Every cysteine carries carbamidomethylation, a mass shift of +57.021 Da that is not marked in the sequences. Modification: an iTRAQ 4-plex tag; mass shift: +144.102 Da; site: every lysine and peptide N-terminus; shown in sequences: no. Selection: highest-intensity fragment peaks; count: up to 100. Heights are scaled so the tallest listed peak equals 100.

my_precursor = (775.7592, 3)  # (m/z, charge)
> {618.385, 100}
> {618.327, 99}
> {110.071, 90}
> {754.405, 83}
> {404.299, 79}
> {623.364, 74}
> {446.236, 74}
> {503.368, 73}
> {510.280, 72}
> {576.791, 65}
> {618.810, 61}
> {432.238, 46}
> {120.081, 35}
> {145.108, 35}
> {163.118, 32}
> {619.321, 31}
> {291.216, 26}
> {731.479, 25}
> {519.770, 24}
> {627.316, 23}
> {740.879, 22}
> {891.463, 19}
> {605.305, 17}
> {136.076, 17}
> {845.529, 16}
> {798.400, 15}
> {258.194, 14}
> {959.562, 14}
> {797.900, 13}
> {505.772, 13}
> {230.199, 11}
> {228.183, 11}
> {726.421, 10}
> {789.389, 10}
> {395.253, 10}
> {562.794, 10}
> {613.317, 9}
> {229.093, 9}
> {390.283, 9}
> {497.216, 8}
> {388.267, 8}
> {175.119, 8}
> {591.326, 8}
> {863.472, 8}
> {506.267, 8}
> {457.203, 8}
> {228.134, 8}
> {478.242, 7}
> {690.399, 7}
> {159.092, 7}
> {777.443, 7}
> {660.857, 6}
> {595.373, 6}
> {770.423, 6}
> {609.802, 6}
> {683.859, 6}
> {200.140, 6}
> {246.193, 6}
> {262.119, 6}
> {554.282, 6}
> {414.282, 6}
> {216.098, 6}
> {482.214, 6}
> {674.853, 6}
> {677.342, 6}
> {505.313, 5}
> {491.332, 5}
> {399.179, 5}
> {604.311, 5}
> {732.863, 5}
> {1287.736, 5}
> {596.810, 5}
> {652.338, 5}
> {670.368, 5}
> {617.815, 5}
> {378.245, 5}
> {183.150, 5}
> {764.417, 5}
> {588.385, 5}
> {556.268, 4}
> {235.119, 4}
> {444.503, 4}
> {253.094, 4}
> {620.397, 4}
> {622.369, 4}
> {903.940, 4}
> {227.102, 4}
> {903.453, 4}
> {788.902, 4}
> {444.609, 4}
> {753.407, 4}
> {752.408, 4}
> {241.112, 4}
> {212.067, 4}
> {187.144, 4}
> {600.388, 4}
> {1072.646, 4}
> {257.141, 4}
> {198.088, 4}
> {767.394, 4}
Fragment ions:
- 291.216: y1+
- 404.299: y2+
- 503.368: y3+
- 731.479: y5+
- 845.529: y6+
- 959.562: y7+
- 1072.646: y8+
- 1287.736: y10+
- 258.194: b1+
- 395.253: b2+
- 510.280: b3+
- 623.364: b4+
- 754.405: b5+
- 891.463: b6+
- 446.236: b6++
- 519.770: b7++
- 576.791: b8++
- 627.316: b9++
- 683.859: b10++
- 740.879: b11++
- 797.900: b12++
- 600.388: y4-H2O+
- 674.853: b10-H2O++
- 788.902: b12-H2O++
- 789.389: b12-NH3++
- 230.199: a1+
- 595.373: a4+
- 726.421: a5+
- 863.472: a6+
- 198.088: int NT-H2O
- 200.140: int LN-CO
- 216.098: int NT
- 228.134: int LN
- 229.093: int NN
- 253.094: int HD
- 262.119: int FN
- 399.179: int HFN
- 457.203: int NNID
- 497.216: int HDLM
- 110.071: immonium H
- 120.081: immonium F
- 145.108: intact tag
- 798.400: b12++ iso1
Call: LHDLMHFNTLNNIDVIK - confident
Formula: C99[13C]6H169N27[15N]2O28S | Matched intensity: 60% | Bond coverage: 15 of 16 | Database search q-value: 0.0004 | Organism: Homo sapiens | Measured neutral mass: 2324.256 Da | Residues the ladder does not order: I13-D14

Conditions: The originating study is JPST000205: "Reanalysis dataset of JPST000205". The sample analysed here came from Homo sapiens. Conditions of this sample: strain: HCT116; material: cells; health: colorectal cancer; itraq mix: metastatic clone (116, 117) vs non-metastatic parent clone (114, 115). Cleaved with trypsin. These spectra were measured on LTQ Orbitrap Velos.